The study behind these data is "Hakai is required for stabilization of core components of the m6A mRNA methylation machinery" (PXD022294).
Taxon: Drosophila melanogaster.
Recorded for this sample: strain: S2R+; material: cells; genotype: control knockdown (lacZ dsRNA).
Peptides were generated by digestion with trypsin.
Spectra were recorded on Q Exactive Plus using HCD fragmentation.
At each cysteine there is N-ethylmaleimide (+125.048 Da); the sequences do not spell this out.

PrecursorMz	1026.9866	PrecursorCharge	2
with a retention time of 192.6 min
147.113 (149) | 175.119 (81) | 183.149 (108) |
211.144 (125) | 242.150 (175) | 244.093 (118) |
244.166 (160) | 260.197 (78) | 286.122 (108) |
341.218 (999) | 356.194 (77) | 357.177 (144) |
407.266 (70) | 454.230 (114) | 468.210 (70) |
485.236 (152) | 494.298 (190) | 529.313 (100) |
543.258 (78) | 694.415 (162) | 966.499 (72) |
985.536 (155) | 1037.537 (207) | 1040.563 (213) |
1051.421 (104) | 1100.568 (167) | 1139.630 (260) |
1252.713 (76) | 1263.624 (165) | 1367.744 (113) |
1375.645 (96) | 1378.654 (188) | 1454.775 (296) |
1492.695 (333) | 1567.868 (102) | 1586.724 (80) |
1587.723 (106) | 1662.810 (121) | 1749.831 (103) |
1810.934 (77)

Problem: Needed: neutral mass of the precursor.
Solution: Subtract 1.00728 from the m/z and multiply the result by 2: 2051.959 Da.

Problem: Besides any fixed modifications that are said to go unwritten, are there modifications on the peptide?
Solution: No, nothing to report.

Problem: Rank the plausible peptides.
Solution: {"ATMSGLNDYDYQSLSFLK": "almost certain"}

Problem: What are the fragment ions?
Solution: 147.113 y1 | 260.197 y2 | 286.122 b3-H2O | 407.266 y3 | 494.298 y4 | 543.258 b6-H2O | 694.415 y6 | 985.536 y8 | 1100.568 y9 | 1263.624 y10 | 1378.654 y11 | 1492.695 y12 | 1662.810 y14 | 1749.831 y15
Another precursor seems to contribute: IQNELSDIVTEEVQIPPK (2+, m/z 1026.54): 242.150 b2 | 244.166 y2 | 341.218 y3 | 356.194 b3 | 485.236 b4 | 1040.563 y9 | 1139.630 y10 | 1252.713 y11 | 1367.744 y12 | 1454.775 y13 | 1567.868 y14 | 1810.934 y16